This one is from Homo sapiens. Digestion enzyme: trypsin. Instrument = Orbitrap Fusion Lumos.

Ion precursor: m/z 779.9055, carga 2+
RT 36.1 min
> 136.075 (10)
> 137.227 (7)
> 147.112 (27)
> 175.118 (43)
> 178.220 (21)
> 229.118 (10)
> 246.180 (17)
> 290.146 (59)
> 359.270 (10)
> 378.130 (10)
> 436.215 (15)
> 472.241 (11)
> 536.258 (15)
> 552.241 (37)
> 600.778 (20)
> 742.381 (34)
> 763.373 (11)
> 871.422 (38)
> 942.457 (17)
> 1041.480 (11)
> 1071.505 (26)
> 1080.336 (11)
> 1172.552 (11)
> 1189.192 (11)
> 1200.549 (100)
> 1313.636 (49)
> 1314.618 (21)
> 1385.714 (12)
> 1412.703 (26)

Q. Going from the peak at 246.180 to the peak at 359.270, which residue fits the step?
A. The spacing of 113.090 matches leucine or isoleucine (L/I), whose residue mass is 113.084.

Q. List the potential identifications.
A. AREAGSAVEAEELVK
ID confidence: 0.99

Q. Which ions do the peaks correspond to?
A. y1 147.112, y2 246.180, y3 359.270, b8 742.381, b9 871.422, b9 2+ 436.215, b10 942.457, b11 1071.505, b11 2+ 536.258, b12 1200.549, b12 2+ 600.778, b13 1313.636, b14 1412.703, y13-NH3 1314.618, a12 1172.552, internal-VE 229.118

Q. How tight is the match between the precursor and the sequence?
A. The theoretical m/z is 779.9072, which gives an error of -2.2 ppm.

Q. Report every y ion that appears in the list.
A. y1, y2 and y3.